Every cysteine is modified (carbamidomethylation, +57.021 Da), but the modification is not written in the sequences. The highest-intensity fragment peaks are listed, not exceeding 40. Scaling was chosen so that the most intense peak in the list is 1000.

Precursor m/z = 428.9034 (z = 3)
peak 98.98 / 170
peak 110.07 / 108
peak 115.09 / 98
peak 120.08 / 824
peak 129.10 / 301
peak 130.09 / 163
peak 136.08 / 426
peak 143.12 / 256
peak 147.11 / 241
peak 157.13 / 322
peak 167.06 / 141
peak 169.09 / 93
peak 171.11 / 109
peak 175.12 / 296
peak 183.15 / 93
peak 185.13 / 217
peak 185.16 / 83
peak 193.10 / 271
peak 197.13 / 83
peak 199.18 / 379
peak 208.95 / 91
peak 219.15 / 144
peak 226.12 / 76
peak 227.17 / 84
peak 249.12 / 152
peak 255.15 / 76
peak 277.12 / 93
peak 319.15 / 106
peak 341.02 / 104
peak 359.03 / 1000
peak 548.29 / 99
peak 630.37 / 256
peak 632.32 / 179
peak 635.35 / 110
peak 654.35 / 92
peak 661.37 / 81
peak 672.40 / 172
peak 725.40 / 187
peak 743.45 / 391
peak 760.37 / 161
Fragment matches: 147.11 -> y1, 654.35 -> y6, 725.40 -> y7, 185.13 -> b2, 129.10 -> y1-H2O, 130.09 -> y1-NH3, 157.13 -> a2, 110.07 -> H immonium, 120.08 -> F immonium
Peptide: IAVFEAGHELAK, probable
Chemical formula: C59H93N15O17; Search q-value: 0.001; Precursor neutral mass: 1283.688 Da

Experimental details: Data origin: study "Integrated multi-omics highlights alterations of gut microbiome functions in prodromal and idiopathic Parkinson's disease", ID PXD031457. Conditions of this sample: organism: human gut metagenome; material: feces. Protease used: trypsin. Acquired on Q Exactive HF.